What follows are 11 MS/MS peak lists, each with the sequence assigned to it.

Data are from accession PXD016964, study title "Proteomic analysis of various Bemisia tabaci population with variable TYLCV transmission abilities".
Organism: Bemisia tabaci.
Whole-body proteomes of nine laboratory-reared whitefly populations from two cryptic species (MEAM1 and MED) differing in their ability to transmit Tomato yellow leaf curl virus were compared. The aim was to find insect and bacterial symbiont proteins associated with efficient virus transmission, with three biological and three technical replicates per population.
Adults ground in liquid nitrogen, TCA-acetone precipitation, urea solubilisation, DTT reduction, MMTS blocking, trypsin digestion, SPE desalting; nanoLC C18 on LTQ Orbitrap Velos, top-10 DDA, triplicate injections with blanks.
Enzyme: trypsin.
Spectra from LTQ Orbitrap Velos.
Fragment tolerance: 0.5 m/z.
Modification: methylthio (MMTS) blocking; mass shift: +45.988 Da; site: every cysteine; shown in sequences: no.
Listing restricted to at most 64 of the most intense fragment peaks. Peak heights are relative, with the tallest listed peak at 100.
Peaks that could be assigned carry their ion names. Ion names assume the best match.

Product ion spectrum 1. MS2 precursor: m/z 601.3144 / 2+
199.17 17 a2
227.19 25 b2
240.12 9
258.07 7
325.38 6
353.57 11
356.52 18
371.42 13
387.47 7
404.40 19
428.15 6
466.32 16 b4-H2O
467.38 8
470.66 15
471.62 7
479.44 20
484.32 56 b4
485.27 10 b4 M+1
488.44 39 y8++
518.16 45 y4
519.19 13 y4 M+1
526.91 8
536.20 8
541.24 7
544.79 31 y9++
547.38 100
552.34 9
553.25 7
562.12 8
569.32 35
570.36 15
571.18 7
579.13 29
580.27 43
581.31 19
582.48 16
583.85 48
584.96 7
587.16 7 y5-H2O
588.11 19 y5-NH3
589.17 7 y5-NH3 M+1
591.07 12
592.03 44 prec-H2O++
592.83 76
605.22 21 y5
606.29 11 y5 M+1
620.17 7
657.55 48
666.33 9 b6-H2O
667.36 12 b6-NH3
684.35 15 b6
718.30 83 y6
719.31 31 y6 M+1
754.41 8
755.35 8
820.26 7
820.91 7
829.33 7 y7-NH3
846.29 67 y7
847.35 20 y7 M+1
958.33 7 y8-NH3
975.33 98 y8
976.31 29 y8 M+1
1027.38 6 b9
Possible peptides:
- ILEQISNNDR (0.99)
Bonds covered: 7 of 9; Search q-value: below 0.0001

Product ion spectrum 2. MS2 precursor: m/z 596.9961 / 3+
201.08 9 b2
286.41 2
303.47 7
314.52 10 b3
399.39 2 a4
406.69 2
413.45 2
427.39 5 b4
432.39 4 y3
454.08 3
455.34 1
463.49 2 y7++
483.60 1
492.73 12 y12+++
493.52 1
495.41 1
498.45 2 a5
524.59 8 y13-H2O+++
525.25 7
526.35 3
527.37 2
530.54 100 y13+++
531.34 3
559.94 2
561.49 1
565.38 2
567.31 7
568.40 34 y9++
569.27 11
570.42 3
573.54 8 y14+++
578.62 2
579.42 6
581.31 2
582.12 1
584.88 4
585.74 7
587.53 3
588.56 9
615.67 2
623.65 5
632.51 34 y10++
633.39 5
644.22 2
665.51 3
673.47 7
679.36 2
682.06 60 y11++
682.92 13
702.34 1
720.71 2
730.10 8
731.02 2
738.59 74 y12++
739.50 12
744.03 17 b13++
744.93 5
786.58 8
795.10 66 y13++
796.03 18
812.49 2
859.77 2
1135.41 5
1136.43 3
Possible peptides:
- AEIIVKPLNNQHEQR (0.99)
Bonds covered: 9 of 14; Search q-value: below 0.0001

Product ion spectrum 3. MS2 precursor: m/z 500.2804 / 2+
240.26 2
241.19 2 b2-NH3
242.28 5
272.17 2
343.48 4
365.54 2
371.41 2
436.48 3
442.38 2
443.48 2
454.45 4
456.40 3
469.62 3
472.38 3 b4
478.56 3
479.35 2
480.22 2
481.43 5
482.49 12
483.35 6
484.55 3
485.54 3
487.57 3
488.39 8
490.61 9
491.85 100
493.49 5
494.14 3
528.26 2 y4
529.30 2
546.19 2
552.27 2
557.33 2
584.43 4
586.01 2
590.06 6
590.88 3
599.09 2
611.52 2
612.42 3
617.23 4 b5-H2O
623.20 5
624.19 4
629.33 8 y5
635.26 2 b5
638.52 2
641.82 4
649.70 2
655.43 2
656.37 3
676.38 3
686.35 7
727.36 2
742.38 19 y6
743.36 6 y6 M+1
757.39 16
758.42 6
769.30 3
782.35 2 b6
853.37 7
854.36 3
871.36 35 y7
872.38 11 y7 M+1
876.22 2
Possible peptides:
- KELTYFAK (0.99)
Bonds covered: 6 of 7; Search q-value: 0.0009

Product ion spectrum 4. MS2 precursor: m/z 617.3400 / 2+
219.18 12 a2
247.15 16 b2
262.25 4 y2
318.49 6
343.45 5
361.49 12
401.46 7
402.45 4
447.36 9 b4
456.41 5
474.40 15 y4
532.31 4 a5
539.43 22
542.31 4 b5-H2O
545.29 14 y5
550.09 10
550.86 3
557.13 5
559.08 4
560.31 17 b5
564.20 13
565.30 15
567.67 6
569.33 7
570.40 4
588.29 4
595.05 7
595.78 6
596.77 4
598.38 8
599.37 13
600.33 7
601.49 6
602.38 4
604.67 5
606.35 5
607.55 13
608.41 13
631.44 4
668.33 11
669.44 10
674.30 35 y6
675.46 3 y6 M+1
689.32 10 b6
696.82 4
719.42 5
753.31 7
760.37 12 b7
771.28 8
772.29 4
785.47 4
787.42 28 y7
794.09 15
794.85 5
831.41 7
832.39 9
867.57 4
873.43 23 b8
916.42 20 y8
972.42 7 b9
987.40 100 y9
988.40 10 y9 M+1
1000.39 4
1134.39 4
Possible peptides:
- VFAELEAIVDK (0.99)
Bonds covered: 8 of 10; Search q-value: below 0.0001

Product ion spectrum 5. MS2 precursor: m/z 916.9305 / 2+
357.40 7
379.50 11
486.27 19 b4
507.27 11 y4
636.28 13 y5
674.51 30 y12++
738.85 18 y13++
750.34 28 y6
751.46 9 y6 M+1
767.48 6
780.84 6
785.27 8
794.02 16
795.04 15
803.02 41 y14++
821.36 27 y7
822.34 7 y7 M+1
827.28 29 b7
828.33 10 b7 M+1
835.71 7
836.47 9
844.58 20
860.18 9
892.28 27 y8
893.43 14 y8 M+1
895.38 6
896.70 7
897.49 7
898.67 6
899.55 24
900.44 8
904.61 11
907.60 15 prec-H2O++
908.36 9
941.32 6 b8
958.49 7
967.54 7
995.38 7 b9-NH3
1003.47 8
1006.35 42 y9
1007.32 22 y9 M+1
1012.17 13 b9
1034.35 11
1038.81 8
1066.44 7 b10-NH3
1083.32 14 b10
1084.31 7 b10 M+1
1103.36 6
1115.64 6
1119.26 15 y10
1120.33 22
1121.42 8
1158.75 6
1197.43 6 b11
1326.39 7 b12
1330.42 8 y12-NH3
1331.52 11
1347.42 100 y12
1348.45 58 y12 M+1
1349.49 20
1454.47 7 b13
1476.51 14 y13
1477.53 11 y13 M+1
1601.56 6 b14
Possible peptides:
- DIQEPMLNAANEQFGR (0.99)
Bonds covered: 12 of 15; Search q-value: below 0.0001

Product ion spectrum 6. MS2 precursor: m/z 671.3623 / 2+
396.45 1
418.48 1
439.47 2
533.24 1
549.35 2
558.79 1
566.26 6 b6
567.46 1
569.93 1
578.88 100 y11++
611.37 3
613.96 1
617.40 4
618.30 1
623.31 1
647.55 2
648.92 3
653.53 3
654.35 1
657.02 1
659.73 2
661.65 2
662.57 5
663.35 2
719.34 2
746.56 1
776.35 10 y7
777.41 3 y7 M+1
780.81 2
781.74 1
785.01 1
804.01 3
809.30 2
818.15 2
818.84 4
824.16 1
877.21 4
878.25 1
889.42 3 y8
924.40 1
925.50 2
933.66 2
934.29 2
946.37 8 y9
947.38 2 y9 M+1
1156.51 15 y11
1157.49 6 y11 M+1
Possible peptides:
- GQPLGLGWDGITK (0.99)
Bonds covered: 4 of 12; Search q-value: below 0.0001

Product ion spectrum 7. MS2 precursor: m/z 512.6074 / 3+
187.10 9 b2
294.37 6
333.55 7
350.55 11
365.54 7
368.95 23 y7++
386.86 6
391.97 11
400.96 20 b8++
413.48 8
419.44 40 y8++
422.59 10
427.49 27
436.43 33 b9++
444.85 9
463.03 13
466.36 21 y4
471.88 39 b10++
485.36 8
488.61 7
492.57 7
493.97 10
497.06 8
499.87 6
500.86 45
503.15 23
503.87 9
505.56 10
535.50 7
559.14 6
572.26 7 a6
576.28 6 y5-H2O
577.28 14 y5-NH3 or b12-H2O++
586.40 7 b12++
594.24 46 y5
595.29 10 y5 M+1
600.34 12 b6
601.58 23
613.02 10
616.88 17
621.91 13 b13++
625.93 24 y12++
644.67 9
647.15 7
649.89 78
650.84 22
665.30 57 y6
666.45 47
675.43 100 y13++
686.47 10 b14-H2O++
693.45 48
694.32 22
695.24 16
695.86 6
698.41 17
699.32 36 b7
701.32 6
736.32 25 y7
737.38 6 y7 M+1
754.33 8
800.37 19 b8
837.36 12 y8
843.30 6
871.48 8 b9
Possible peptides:
- ADVDKAVTAAQTAFK (0.99)
Bonds covered: 10 of 14; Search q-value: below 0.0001

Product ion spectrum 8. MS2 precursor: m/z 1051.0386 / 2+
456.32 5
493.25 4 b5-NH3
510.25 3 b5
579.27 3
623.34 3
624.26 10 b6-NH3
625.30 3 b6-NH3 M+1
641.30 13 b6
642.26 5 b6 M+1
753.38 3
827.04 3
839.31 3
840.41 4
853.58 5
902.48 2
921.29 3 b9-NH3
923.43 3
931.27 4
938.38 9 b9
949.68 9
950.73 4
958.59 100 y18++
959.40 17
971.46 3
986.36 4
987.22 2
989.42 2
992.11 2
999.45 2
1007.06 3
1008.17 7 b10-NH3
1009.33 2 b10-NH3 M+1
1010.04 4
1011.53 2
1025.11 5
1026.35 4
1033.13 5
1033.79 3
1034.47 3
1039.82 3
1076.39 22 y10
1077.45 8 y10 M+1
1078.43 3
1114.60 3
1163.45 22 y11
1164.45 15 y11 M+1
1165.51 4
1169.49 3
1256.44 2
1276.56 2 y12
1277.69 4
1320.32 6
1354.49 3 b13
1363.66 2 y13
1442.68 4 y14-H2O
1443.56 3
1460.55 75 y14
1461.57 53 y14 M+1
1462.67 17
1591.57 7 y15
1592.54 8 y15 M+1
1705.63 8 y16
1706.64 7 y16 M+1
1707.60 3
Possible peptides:
- GQPINMPSLSPTMTEGTIVK (0.90)
Bonds covered: 9 of 19; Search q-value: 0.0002

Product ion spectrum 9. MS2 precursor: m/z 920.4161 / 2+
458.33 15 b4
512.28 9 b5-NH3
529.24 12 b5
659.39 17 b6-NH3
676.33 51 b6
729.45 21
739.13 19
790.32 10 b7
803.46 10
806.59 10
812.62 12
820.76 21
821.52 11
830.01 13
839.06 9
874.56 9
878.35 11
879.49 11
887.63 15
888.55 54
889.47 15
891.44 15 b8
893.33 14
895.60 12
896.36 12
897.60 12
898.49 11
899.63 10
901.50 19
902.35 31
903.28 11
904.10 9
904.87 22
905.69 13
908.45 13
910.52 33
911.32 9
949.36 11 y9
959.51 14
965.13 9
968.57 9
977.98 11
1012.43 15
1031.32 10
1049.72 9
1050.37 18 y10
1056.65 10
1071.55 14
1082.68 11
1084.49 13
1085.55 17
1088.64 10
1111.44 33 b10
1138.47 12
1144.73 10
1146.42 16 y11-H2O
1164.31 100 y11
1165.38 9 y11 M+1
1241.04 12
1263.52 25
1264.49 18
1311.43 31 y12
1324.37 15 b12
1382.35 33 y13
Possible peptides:
- FNPVAFNTGYNVGGGYY (0.90)
Bonds covered: 7 of 16; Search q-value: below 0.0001

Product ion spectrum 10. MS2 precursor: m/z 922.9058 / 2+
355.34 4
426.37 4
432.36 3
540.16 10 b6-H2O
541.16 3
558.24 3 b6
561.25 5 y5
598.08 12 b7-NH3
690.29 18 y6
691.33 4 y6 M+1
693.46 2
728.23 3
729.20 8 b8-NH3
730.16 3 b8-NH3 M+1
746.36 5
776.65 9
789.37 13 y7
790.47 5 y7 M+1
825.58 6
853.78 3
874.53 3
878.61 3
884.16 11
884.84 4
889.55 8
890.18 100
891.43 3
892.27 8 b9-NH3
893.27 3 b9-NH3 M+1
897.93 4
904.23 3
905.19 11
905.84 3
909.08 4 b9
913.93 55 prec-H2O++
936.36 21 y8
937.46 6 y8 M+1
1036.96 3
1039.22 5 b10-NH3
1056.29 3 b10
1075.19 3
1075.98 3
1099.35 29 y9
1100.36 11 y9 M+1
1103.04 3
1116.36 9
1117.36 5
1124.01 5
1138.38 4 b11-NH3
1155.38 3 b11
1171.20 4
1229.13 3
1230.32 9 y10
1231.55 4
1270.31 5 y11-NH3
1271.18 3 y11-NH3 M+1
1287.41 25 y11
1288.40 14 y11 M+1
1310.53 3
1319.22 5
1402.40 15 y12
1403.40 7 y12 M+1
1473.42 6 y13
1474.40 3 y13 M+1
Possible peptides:
- QGDAADGMYFVEEGEVK (0.99)
Bonds covered: 9 of 16; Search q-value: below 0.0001

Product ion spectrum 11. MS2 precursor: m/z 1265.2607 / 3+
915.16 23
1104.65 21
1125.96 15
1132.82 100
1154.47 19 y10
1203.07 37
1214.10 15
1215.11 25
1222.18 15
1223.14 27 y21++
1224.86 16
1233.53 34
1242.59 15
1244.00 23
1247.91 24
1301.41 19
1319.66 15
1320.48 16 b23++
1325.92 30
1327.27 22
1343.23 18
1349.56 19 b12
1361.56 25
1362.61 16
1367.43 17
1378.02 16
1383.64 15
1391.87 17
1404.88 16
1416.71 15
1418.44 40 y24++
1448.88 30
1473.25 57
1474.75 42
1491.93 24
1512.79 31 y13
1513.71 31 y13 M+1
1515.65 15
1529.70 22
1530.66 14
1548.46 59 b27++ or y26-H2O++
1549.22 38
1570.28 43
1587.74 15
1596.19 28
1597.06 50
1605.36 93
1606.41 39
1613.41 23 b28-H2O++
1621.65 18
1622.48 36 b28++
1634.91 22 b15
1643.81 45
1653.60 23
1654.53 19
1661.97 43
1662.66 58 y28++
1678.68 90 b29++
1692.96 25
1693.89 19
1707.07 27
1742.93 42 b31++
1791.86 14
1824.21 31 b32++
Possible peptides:
- GQTAILPCEFQDLGDTQTMWLMNSQQLFIGAYK (0.90)
Bonds covered: 10 of 32; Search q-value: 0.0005